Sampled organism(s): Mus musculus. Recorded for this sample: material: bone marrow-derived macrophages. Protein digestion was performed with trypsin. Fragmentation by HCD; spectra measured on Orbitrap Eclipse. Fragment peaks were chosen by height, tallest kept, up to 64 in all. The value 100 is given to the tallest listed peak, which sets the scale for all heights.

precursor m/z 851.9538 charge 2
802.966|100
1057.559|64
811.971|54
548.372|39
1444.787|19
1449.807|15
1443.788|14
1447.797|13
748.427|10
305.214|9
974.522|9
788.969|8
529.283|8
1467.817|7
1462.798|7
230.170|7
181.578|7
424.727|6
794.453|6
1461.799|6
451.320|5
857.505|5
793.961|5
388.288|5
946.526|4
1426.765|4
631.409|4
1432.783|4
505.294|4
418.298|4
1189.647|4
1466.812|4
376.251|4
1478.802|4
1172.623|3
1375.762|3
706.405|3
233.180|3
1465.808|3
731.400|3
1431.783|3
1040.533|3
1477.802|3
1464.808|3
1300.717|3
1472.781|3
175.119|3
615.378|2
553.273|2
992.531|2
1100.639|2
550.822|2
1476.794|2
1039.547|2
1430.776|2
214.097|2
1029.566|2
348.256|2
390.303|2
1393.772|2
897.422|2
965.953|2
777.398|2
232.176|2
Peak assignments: 451.320 -> y1 +K(+304.21), 548.372 -> y2 +P, 376.251 -> b1 +(+304.21)-A, 505.294 -> b2 +E, 748.427 -> b4 +SR, 974.522 -> b6 +PE, 631.409 -> y3-H3PO4, 857.505 -> y5-H3PO4, 1100.639 -> y7-H3PO4, 550.822 -> y7-H3PO4 2+, 731.400 -> b4-NH3, 1057.559 -> b7-H3PO4, 529.283 -> b7-H3PO4 2+, 348.256 -> a1, 946.526 -> a6, 802.966 -> parent-H3PO4 2+, 305.214 -> intact tag
Candidate sequences:
* (+304.21)-AESRPET(+79.97)PK(+304.21), probability 99%
Modified residues: a TMTpro tag on the N-terminus, phosphorylation on T7 and a TMTpro tag on K9; Error: -1.0 ppm; Share of listed intensity explained: 51%; Bonds covered: 6 of 8; Protein match: Nipped-B-like protein (Nipbl, Q6KCD5); Organism: Mus musculus; Residues the ladder does not order: S3-R4, P5-E6